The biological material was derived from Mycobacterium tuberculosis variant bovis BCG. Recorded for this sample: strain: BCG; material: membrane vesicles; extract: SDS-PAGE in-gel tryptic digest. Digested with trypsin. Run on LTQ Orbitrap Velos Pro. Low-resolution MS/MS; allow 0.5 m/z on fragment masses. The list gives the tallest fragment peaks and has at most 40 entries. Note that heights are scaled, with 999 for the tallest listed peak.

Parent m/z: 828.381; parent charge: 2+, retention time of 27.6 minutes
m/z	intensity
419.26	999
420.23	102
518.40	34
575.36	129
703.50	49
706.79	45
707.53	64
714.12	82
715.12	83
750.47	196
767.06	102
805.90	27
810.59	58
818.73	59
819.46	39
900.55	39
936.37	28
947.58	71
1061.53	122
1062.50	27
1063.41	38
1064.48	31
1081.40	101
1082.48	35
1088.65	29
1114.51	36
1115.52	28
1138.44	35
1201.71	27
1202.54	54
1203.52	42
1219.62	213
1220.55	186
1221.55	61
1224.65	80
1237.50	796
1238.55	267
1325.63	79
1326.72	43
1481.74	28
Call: GVC(pam)TYNDEQGVPFR
Estimated confidence: favoured, 75%
Precursor neutral mass: 1654.747 Da
Fragment annotation:
* 419.26 = y3
* 420.23 = y3 13C
* 518.40 = y4
* 575.36 = y5
* 703.50 = y6
* 750.47 = y12^2
* 819.46 = precursor-H2O^2
* 936.37 = b8-NH3
* 947.58 = y8
* 1061.53 = y9
* 1062.50 = y9 13C
* 1063.41 = b9-H2O
* 1081.40 = b9
* 1082.48 = b9 13C
* 1138.44 = b10
* 1219.62 = b11-H2O
* 1224.65 = y10
* 1237.50 = b11
* 1238.55 = b11 13C
* 1325.63 = y11
* 1326.72 = y11 13C